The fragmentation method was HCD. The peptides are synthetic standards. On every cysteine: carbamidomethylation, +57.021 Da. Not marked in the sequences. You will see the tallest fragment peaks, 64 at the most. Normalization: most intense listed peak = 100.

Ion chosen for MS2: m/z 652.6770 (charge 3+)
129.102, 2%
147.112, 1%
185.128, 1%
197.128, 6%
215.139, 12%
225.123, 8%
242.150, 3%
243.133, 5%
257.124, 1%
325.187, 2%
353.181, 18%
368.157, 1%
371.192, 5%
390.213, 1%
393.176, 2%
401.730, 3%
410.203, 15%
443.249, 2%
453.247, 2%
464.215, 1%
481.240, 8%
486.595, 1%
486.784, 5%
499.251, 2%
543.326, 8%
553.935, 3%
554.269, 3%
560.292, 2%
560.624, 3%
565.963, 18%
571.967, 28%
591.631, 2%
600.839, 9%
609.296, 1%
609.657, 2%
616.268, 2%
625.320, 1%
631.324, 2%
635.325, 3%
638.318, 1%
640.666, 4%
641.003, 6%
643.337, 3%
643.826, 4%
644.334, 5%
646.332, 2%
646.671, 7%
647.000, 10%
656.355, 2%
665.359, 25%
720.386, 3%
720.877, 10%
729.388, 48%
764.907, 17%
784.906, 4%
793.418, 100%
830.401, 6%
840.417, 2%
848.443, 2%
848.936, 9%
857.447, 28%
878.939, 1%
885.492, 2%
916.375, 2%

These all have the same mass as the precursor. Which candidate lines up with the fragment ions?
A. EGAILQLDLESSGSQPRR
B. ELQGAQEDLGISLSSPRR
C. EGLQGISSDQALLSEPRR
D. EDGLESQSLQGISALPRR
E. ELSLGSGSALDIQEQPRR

B, namely ELQGAQEDLGISLSSPRR.

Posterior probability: 0.99
Ions assigned: y15++ (793.42), y13++ (729.39), y16++ (857.45), y16+++ (571.97), y12++ (665.36), b3-H2O (353.18), y14++ (764.91), b4-H2O (410.20), a2 (215.14), precursor-NH3+++ (647.00), y13-NH3++ (720.88), y16-NH3++ (848.94), y11++ (600.84), b5-H2O (481.24), y10++ (543.33), b2-H2O (225.12), precursor-H2O+++ (646.67), y9++ (486.78), b2 (243.13), b3 (371.19), y15-NH3++ (784.91), y7++ (401.73), int. LQ (242.15), y13-H2O++ (720.39), y17+++ (609.66), y16-H2O++ (848.44), y12-H2O++ (656.36), b5 (499.25), b6-H2O (609.30), int. QGA (257.12)